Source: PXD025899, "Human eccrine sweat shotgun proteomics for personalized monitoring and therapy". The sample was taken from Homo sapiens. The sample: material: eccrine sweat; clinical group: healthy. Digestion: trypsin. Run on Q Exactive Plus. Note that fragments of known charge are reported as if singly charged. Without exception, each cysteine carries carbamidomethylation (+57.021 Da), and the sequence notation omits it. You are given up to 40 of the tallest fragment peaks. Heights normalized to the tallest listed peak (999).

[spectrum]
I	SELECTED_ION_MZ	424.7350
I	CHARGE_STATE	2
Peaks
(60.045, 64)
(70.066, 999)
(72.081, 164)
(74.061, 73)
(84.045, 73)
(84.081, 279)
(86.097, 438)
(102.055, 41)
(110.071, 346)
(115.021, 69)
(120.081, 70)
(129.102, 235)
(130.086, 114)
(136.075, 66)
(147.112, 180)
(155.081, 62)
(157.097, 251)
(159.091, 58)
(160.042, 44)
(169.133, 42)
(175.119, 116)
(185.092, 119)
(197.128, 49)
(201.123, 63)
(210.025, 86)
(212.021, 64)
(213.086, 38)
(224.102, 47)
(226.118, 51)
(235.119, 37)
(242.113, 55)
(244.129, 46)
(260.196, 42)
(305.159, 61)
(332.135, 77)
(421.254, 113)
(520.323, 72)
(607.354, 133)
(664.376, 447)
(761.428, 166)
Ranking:
  SPGSVVFR [0.99]
Modified residues: none
Chemical formula: C38H61N11O11
Monoisotopic mass: 847.4552 Da
Mass error: +0.3 ppm
Bonds covered: 6 of 7
Protein's organism: Homo sapiens
Measured neutral mass: 847.455 Da
Order taken from the database: V6-F7
Assigned peaks: y1 (175.119) | y3 (421.254) | y4 (520.323) | y5 (607.354) | y6 (664.376) | y7 (761.428) | b2 (185.092) | b3 (242.113) | y2-NH3 (305.159) | b3-H2O (224.102) | a1 (60.045) | a2 (157.097) | internal PG (155.081) | internal GSV-H2O (226.118) | internal GSV (244.129) | imm(P) (70.066) | imm(V) (72.081) | imm(F) (120.081)